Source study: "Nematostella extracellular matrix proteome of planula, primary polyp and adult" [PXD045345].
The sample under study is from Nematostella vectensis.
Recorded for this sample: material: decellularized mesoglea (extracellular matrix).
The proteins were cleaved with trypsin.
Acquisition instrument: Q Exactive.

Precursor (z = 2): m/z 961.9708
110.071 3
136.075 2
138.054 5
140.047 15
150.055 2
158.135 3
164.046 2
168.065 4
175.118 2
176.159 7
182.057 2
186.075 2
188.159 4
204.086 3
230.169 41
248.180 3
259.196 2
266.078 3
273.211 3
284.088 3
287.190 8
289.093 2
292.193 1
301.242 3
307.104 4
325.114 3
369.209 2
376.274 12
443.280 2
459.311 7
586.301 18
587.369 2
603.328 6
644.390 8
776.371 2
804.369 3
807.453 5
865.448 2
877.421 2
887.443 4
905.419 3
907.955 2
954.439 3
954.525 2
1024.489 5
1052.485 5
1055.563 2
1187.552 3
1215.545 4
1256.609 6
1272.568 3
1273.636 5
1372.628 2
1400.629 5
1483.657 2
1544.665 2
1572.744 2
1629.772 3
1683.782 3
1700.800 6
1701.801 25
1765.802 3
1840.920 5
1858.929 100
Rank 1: (+229.16)-GPSDW(+31.99)TFYGQM(+15.99)K(+229.16)
ID confidence: 0.90
Protein match: Tetraspanin (NEMVEDRAFT_v1g233752, A7SZI2)
Species: Nematostella vectensis
Order not shown by the fragments: P2-D4
Annotated peaks:
110.071 3 ?
136.075 2 immonium Y
138.054 5 ?
140.047 15 ?
150.055 2 ?
158.135 3 ?
164.046 2 ?
168.065 4 ?
175.118 2 ?
176.159 7 ?
182.057 2 ?
186.075 2 ?
188.159 4 ?
204.086 3 ?
230.169 41 whole tag
248.180 3 ?
259.196 2 a1
266.078 3 ?
273.211 3 ?
284.088 3 ?
287.190 8 b1
289.093 2 ?
292.193 1 ?
301.242 3 ?
307.104 4 ?
325.114 3 ?
369.209 2 ?
376.274 12 y1
443.280 2 a3
459.311 7 y2-CH4SO
586.301 18 b4
587.369 2 y3-CH4SO
603.328 6 ?
644.390 8 y4-CH4SO
776.371 2 a5
804.369 3 b5
807.453 5 y5-CH4SO
865.448 2 ?
877.421 2 a6
887.443 4 ?
905.419 3 b6
907.955 2 ?
954.439 3 ?
954.525 2 y6-CH4SO
1024.489 5 a7
1052.485 5 b7
1055.563 2 y7-CH4SO
1187.552 3 a8
1215.545 4 b8
1256.609 6 ?
1272.568 3 b9
1273.636 5 y8-CH4SO
1372.628 2 a10
1400.629 5 b10
1483.657 2 b11-CH4SO
1544.665 2 ?
1572.744 2 y11-CH4SO
1629.772 3 ?
1683.782 3 ?
1700.800 6 ?
1701.801 25 ?
1765.802 3 ?
1840.920 5 ?
1858.929 100 ?